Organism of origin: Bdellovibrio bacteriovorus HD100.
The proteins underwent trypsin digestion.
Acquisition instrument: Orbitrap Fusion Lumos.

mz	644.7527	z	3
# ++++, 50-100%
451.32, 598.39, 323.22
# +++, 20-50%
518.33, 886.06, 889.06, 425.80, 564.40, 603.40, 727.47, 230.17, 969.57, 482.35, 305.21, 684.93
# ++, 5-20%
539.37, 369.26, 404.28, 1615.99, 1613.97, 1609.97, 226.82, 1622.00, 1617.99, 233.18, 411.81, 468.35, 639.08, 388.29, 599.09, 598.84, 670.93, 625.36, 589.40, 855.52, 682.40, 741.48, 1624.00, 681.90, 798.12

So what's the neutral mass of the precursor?
A neutral mass of 1931.236 Da follows from (m/z − 1.00728) × 3.

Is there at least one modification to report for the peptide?
Yes, it has a TMTpro tag on the N-terminus, a TMTpro tag on K1 and a TMTpro tag on K8.

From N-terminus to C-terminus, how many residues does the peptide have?
Number of residues: 8.

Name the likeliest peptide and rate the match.
[TMTpro]-K[TMTpro]LINQYLK[TMTpro]
Match confidence: near certain
Other possibilities: none

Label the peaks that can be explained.
y1 at 451.32, b2²⁺ at 425.80, y2 at 564.40, b5²⁺ at 603.40, y3 at 727.47, y5 at 969.57, b3²⁺ at 482.35, intact tag at 305.21, b6²⁺ at 684.93, b4²⁺ at 539.37, b1²⁺ at 369.26, precursor-NH3³⁺ at 639.08, y4 at 855.52, b7²⁺ at 741.48

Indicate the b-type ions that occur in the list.
b1, b2, b3, b4, b5, b6 and b7.

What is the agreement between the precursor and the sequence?
The calculated value is m/z 644.7536, and the resulting error is -1.4 ppm.

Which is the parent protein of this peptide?
Uncharacterized protein (Bd2058, Q6MLF3), residues 51 to 58.

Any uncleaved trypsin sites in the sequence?
The missed-cleavage count is 1, with no cut after K1.